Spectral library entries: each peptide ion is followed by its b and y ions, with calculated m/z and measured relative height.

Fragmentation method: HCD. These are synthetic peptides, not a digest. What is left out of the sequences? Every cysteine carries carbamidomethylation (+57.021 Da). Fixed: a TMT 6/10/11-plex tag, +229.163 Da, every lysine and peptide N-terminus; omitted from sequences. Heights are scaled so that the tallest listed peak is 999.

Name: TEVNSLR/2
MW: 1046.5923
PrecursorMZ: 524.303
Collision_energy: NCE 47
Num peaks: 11
175.12 999 y1
288.20 110 y2
331.22 180 b1
375.24 160 y3
460.26 749 b2
489.28 60 y4
559.33 430 b3
588.35 180 y5
673.37 440 b4
717.39 80 y6
760.40 160 b5

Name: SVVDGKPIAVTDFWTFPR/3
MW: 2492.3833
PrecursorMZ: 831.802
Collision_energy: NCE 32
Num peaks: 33
175.12 90 y1
272.17 135 y2
317.20 123 b1
416.27 168 b2
419.24 56 y3
515.34 101 b3
520.29 45 y4
522.83 898 b6^2+
571.35 79 b7^2+
627.89 337 b8^2+
630.37 920 b4
663.41 359 b9^2+
687.39 34 b5
706.37 45 y5
712.95 281 b10^2+
725.38 34 y12^2+
763.47 67 b11^2+
820.98 999 b12^2+
853.44 696 y6
894.52 157 b13^2+
904.01 34 y13^2+
932.52 898 y14^2+
968.46 56 y7
987.56 79 b14^2+
990.03 56 y15^2+
1038.08 79 b15^2+
1039.57 101 y16^2+
1069.51 123 y8
1089.10 34 y17^2+
1111.62 34 b16^2+
1160.14 90 b17^2+
1239.62 90 y10
1449.75 168 y12

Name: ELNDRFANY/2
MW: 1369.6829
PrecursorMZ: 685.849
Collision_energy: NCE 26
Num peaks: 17
182.08 50 y1
296.12 110 y2
359.21 240 b1
367.16 40 y3
429.24 250 b5^2+
472.30 100 b2
502.77 90 b6^2+
538.29 150 b7^2+
586.34 80 b3
595.31 490 b8^2+
670.33 799 y5
701.37 999 b4
785.36 40 y6
857.47 40 b5
899.40 100 y7
1012.48 360 y8
1075.57 40 b7

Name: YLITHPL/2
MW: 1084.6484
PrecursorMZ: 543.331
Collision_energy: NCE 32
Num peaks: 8
229.15 999 y2
366.21 30 y3
393.23 50 b1
429.26 150 b5^2+
506.32 110 b2
619.40 160 b3
720.45 450 b4
857.51 200 b5

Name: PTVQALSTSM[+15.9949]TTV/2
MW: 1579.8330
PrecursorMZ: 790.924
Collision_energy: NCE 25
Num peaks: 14
219.13 120 y2
320.18 170 y3
467.22 110 y4
527.34 100 b3
554.25 60 y5
655.40 180 b4
726.43 240 b5
839.52 999 b6
855.41 60 y8
926.55 370 b7
1027.60 380 b8
1114.63 210 b9
1261.67 230 b10
1362.71 60 b11

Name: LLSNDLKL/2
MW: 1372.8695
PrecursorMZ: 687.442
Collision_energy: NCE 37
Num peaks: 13
343.25 999 b1
456.34 500 b2
489.36 410 y2
543.37 180 b3
602.44 809 y3
621.89 400 b7^2+
657.41 130 b4
717.47 130 y4
772.44 849 b5
831.51 150 y5
885.52 170 b6
918.55 410 y6
1031.63 430 y7

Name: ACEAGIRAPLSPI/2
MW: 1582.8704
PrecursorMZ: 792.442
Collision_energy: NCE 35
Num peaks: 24
132.10 30 y1
229.15 999 y2
301.21 400 b1
316.19 230 y3
461.24 120 b2
494.27 549 b7^2+
526.32 80 y5
529.78 120 b8^2+
578.31 100 b9^2+
590.28 380 b3
597.36 100 y6
634.85 250 b10^2+
661.32 170 b4
678.37 599 b11^2+
726.90 140 b12^2+
753.46 70 y7
831.42 220 b6
923.57 180 y9
987.52 110 b7
994.60 470 y10
1123.65 200 y11
1268.70 140 b10
1283.68 470 y12
1355.73 360 b11